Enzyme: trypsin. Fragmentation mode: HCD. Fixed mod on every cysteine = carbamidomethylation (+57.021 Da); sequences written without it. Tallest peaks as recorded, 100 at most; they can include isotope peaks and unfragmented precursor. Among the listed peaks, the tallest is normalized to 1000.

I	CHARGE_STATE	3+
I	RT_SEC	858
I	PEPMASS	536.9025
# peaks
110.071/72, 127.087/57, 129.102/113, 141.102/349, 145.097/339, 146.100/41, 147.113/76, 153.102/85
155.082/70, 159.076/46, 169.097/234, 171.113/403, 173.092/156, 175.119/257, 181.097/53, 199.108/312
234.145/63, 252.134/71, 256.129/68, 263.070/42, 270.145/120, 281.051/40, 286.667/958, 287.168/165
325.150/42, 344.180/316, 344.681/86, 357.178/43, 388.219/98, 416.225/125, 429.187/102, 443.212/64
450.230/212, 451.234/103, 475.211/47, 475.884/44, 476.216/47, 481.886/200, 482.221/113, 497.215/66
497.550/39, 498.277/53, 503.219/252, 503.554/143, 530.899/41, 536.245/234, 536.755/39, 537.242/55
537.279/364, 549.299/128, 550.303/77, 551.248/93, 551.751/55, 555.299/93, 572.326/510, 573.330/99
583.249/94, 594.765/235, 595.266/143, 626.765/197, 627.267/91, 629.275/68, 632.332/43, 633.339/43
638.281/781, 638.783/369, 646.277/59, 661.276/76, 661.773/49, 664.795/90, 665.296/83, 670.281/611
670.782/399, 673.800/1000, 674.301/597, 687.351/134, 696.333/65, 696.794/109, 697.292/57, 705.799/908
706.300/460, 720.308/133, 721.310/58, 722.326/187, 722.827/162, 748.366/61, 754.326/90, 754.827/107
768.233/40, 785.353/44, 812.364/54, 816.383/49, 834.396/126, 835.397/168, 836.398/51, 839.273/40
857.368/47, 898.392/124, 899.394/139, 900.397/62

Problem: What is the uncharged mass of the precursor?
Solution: Using (m/z − 1.00728) × 3, the mass is 1607.686 Da.

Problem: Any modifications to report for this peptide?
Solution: Yes, the peptide has oxidation on M8.

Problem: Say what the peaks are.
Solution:
| m/z | ion |
|---|---|
| 175.119 | y1 +R |
| 572.326 | y5 |
| 286.667 | y5(2+) |
| 687.351 | y6 +D |
| 344.180 | y6(2+) |
| 475.211 | y8(2+) +M[+15.9949]D |
| 583.249 | y10(2+) +SE |
| 626.765 | y11(2+) +S |
| 670.281 | y12(2+) +S |
| 705.799 | y13(2+) +A |
| 754.326 | y14(2+) +P |
| 503.219 | y14(3+) |
| 199.108 | b2 +TP |
| 270.145 | b3 +A |
| 357.178 | b4 +S |
| 498.277 | y4-NH3 |
| 555.299 | y5-NH3 |
| 785.353 | y7-NH3 |
| 443.212 | y8-CH4SO(2+) |
| 551.248 | y10-CH4SO(2+) |
| 594.765 | y11-CH4SO(2+) |
| 638.281 | y12-CH4SO(2+) |
| 661.276 | y12-H2O(2+) |
| 673.800 | y13-CH4SO(2+) |
| 696.794 | y13-H2O(2+) |
| 722.326 | y14-CH4SO(2+) |
| 181.097 | b2-H2O |
| 252.134 | b3-H2O |
| 171.113 | a2 |
| 530.899 | precursor-H2O(3+) |
| 127.087 | GP-CO internal |
| 141.102 | PA-CO internal |
| 155.082 | GP internal |
| 159.076 | AS internal |
| 169.097 | PA internal |
| 256.129 | PAS internal |
| 263.070 | M[+15.9949]D internal |
| 287.168 | y5(2+) iso1 |
| 344.681 | y6(2+) iso1 |
| 503.554 | y14(3+) iso1 |
| 551.751 | y10-CH4SO(2+) iso1 |
| 573.330 | y5 iso1 |
| 595.266 | y11-CH4SO(2+) iso1 |
| 627.267 | y11(2+) iso1 |
| 638.783 | y12-CH4SO(2+) iso1 |
| 661.773 | y12-H2O(2+) iso1 |
| 670.782 | y12(2+) iso1 |
| 674.301 | y13-CH4SO(2+) iso1 |
| 697.292 | y13-H2O(2+) iso1 |
| 706.300 | y13(2+) iso1 |
| 722.827 | y14-CH4SO(2+) iso1 |
| 754.827 | y14(2+) iso1 |

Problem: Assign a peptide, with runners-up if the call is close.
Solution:
* TPASSSEM[+15.9949]DDGPSRR (prob. 0.99)